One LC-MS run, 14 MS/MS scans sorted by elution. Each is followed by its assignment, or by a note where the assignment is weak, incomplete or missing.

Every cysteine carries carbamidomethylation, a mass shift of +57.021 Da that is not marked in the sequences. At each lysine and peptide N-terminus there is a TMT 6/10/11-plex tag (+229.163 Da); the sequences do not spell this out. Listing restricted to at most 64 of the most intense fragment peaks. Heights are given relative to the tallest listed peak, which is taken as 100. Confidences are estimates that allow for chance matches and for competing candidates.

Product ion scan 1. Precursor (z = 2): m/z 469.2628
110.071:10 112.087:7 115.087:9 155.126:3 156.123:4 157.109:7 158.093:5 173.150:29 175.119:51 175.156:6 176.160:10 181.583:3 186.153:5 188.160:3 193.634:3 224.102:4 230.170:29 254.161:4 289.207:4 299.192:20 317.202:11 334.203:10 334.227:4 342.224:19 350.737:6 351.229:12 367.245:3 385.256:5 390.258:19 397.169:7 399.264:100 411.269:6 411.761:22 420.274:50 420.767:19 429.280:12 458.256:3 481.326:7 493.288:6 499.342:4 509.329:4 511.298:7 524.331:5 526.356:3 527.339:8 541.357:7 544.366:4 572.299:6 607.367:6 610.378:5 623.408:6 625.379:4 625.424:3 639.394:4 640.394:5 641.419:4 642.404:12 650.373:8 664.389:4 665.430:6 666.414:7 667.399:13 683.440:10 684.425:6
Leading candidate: no peptide assigned

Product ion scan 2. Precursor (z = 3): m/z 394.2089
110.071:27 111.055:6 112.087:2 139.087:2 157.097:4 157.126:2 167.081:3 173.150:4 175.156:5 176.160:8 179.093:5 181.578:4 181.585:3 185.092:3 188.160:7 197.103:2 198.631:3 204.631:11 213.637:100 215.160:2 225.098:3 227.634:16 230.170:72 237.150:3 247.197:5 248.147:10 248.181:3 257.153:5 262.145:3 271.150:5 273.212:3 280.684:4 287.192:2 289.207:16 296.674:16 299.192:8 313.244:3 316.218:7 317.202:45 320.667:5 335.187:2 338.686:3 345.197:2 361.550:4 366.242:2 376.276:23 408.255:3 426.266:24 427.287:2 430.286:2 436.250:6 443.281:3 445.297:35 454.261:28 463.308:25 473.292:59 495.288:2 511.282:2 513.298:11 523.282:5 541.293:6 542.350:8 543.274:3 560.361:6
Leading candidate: no peptide assigned

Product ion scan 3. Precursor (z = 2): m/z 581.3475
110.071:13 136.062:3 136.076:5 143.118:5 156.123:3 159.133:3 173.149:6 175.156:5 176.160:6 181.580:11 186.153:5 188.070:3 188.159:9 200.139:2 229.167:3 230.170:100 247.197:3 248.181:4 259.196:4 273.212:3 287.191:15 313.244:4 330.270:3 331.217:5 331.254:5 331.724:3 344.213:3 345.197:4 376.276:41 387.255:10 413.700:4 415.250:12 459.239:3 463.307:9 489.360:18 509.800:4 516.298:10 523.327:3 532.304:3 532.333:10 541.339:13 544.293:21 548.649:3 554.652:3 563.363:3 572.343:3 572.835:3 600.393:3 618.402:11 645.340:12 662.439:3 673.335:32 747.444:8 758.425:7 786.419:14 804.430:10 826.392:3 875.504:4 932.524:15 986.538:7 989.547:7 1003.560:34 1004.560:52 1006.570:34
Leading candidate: no peptide assigned

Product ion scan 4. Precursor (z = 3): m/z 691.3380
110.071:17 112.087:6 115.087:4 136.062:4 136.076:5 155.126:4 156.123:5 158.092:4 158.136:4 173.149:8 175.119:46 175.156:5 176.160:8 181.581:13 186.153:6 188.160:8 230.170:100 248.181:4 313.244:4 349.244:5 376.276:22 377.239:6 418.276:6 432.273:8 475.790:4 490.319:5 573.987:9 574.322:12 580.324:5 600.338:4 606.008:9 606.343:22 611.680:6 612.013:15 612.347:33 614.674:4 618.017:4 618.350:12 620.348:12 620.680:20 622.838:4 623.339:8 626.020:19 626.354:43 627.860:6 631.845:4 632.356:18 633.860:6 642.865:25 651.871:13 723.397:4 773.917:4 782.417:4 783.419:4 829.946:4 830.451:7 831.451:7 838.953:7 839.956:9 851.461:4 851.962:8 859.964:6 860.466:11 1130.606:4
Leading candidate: FKESS[Phospho]ENVTT[Phospho]RR
Chance of being right: 0.25
Could also be: FKESS[Phospho]ENVT[Phospho]TRR (0.15)
Positional isomers that this scan does not fully resolve.
Fragment ions under the best match: y1+ 175.119 | b1+ 377.239 | b3++ 432.273 | b4++ 475.790 | y1-NH3+ 158.092 | b7-H3PO4++ 631.845 | a1+ 349.244 | Imm-R-NH3 112.087 | tag ion 230.170

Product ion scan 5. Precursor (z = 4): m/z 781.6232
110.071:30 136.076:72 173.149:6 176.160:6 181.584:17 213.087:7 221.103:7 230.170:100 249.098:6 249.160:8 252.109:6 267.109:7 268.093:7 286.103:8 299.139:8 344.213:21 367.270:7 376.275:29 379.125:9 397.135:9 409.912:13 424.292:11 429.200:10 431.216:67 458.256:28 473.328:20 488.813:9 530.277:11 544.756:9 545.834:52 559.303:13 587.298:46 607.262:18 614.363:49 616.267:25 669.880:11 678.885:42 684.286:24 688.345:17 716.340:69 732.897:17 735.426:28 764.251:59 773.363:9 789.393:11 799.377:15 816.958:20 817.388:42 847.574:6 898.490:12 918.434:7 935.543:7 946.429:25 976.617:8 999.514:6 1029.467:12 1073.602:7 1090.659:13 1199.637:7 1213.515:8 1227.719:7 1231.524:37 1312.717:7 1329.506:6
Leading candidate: no peptide assigned

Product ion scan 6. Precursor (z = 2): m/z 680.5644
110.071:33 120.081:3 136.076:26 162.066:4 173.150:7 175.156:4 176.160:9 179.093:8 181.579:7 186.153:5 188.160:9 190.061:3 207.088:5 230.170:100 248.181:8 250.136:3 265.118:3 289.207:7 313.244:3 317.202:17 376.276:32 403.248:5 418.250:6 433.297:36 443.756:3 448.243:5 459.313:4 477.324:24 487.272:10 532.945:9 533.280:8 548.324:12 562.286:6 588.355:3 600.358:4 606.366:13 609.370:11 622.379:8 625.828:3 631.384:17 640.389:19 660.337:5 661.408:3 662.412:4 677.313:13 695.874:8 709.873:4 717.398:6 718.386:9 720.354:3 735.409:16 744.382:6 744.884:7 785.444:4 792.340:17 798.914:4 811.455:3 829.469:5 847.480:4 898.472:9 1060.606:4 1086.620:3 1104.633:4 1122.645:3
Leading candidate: no peptide assigned

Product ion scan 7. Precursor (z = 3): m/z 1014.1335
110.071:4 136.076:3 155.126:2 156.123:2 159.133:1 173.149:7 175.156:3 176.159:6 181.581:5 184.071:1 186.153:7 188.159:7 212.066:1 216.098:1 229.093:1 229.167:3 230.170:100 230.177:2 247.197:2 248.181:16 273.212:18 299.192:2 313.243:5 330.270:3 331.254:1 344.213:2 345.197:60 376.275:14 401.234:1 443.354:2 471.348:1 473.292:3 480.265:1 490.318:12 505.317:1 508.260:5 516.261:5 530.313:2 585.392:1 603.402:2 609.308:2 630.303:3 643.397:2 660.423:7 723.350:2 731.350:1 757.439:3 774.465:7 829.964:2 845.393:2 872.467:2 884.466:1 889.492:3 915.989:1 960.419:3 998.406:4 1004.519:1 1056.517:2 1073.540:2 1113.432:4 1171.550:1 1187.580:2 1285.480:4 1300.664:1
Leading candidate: none found

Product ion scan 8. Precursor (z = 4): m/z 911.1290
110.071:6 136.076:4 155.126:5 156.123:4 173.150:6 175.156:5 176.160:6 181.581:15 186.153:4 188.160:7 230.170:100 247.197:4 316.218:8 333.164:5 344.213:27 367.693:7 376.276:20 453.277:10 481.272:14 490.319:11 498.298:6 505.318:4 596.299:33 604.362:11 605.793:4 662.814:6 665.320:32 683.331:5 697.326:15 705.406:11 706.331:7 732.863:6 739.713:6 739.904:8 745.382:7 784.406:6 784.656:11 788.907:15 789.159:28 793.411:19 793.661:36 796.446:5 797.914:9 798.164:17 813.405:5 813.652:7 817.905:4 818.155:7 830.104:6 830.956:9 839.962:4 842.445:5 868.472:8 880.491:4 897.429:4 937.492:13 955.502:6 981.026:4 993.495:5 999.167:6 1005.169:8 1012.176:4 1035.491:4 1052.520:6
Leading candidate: no peptide assigned

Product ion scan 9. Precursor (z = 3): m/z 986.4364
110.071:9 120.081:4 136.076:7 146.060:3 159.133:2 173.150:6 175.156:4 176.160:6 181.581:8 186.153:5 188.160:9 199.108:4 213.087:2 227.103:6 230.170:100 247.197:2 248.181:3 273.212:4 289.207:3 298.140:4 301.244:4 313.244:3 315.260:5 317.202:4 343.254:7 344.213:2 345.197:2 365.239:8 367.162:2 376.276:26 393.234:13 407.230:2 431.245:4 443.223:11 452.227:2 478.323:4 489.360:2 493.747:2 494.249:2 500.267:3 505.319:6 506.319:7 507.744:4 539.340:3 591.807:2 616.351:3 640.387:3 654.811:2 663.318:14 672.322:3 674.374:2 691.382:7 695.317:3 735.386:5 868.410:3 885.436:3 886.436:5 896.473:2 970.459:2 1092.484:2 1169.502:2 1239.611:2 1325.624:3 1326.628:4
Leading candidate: no confident match

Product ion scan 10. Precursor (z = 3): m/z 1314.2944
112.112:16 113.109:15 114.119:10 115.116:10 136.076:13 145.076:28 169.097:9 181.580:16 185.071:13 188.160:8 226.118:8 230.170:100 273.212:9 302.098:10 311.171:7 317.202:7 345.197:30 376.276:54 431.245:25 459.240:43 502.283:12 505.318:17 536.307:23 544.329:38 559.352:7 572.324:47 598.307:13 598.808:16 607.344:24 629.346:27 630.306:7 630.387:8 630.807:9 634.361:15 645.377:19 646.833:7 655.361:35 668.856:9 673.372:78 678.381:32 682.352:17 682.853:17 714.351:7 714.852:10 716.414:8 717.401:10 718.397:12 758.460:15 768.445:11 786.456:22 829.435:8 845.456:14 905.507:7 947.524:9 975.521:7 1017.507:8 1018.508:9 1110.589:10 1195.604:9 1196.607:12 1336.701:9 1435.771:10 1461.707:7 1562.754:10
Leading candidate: SRNAM[Oxidation]AYYGPAVVTANGELDIEAS[Phospho]TENIAACK
Chance of being right: 0.50
Could also be: SRNAM[Oxidation]AYYGPAVVTANGELDIEAST[Phospho]ENIAACK (0.30); SRNAM[Oxidation]AYYGPAVVT[Phospho]ANGELDIEASTENIAACK (0.10)
Positional isomers that this scan does not fully resolve.
Fragment ions under the best match: y1+ 376.276 | y2+ 536.307 | y3+ 607.344 | y4+ 678.381 | y6+ 905.507 | b1+ 317.202 | b9++ 630.306 | b11++ 714.351 | b7-CH4SO+ 975.521 | b9-CH4SO+ 1195.604 | a3+ 559.352 | Imm-Y 136.076 | tag ion 230.170 | b9++ iso1 630.807 | b11++ iso1 714.852 | b9-CH4SO+ iso1 1196.607

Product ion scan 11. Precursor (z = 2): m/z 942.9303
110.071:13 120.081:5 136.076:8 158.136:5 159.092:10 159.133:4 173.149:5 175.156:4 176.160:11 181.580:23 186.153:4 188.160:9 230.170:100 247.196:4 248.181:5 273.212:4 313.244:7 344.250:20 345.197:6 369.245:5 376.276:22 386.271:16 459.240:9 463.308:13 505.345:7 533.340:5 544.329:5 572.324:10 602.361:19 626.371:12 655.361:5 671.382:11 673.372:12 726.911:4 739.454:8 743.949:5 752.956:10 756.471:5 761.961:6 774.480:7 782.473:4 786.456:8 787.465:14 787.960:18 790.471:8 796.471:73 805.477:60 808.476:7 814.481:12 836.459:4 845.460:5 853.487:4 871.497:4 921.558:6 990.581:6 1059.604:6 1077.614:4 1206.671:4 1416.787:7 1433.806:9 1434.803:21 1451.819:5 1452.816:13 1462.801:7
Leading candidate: unknown

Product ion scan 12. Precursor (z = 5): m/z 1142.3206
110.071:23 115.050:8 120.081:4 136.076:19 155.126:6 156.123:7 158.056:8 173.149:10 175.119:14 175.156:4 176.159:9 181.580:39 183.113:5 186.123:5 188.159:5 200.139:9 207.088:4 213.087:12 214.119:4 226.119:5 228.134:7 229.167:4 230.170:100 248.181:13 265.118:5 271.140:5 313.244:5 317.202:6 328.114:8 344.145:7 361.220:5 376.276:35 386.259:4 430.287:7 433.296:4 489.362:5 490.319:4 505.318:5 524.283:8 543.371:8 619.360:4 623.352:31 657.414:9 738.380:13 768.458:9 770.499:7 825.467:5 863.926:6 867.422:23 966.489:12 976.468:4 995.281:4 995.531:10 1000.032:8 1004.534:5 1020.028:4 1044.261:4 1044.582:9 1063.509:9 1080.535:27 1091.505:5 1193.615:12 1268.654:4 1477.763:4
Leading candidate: no confident match

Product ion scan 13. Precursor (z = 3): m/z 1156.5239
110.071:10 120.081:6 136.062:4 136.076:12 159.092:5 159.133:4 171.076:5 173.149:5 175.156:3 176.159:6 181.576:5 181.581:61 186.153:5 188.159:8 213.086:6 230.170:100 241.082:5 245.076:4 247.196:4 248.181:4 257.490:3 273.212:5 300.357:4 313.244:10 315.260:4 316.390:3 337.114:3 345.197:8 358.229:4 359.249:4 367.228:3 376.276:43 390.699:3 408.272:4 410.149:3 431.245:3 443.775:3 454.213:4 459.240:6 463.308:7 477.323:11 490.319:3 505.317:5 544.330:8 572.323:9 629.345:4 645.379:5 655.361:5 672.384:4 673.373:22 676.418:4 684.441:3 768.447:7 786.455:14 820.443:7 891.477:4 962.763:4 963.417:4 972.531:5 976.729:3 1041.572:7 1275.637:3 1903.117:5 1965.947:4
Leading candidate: unidentified

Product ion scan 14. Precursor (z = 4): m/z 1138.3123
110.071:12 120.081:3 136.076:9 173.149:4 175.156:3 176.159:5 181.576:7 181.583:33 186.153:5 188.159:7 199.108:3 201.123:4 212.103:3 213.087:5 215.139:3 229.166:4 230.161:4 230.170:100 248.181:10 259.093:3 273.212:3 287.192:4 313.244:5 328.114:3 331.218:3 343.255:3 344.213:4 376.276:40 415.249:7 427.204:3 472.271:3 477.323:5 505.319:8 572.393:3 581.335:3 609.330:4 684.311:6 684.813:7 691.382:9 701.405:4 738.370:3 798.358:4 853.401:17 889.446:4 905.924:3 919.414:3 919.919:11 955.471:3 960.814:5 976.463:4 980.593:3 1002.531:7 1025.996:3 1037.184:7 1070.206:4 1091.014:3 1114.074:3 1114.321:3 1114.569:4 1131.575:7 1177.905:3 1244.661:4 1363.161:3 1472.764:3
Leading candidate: unassigned

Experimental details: This sample is of Plasmodium falciparum 3D7 origin. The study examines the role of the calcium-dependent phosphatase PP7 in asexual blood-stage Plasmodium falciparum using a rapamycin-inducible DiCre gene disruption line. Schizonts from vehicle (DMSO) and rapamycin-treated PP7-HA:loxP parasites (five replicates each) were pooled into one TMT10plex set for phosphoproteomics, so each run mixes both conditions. Digestion of the proteins employed trypsin. These are HCD spectra acquired on Orbitrap Eclipse.